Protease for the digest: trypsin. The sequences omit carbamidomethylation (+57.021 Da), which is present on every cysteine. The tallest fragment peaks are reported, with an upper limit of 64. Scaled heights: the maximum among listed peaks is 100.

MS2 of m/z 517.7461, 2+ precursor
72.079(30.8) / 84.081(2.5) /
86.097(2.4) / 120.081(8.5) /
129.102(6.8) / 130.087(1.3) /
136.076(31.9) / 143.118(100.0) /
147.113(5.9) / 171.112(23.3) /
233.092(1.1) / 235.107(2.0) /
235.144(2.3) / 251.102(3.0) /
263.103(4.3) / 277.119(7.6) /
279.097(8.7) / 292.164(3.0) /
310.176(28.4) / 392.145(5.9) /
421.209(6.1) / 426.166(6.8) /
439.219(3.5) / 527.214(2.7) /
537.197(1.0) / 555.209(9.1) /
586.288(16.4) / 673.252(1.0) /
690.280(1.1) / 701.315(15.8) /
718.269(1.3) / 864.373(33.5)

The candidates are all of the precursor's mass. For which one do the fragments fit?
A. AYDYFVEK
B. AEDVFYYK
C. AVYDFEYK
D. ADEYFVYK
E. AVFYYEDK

C

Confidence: 99%
Assignments: a2 = 143.118, y6 = 864.373, imm. Y = 136.076, imm. V = 72.079, y2 = 310.176, b2 = 171.112, y4 = 586.288, y5 = 701.315, int. YDFE = 555.209, int. YD = 279.097, imm. F = 120.081, int. FE = 277.119, int. YDF = 426.166, y1-H2O = 129.102, y3-H2O = 421.209, int. DFE = 392.145, y1 = 147.113, int. DF = 263.103, y3 = 439.219, y2-H2O = 292.164, int. YD-CO = 251.102, imm. K-NH3 = 84.081, int. DF-CO = 235.107, y1-NH3 = 130.087